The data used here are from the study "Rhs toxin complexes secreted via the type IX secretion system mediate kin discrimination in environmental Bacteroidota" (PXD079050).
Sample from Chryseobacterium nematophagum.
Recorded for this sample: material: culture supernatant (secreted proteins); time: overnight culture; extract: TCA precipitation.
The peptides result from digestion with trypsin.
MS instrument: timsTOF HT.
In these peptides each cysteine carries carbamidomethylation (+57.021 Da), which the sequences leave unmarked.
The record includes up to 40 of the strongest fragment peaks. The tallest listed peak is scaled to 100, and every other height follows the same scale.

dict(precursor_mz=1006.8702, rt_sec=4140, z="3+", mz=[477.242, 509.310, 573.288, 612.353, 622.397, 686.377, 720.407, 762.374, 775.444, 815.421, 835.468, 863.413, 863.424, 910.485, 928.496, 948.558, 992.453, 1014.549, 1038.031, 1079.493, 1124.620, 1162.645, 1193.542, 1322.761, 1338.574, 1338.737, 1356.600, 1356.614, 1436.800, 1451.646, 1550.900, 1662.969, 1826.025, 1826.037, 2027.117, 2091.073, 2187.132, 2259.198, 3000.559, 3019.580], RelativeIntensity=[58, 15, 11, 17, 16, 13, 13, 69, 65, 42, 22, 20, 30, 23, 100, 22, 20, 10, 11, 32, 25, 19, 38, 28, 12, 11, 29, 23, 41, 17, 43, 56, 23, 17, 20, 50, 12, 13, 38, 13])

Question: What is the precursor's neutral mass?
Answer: With 1.00728 as the proton mass, (m/z − 1.00728) × 3 = 3017.589 Da.

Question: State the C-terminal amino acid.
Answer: R (arginine).

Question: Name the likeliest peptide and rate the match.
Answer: VLSDGTIEIPVVVNIIYNSETGDISNTR
Confidence in the match: 99%

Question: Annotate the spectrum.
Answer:
mz,ion
477.242,y4
509.310,int(PVVVN)
573.288,b6
622.397,int(PVVVNI)
686.377,b7
762.374,y7
815.421,b8
863.424,y8
910.485,b9-H2O
928.496,b9
992.453,y9
1079.493,y10
1124.620,b11
1193.542,y11
1322.761,b13
1356.600,y12
1436.800,b14
1662.969,b16
1826.037,b17
2027.117,b19
2091.073,y19
2187.132,y20-NH3

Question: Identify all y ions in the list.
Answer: y4, y7, y8, y9, y10, y11, y12 and y19.

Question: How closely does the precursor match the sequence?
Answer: That is an error of +10.9 ppm, since the calculated m/z is 1006.8592.

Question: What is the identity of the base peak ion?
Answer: m/z 928.496 is labelled b9, which refers to the first 9 residues (VLSDGTIEI), charge 1+.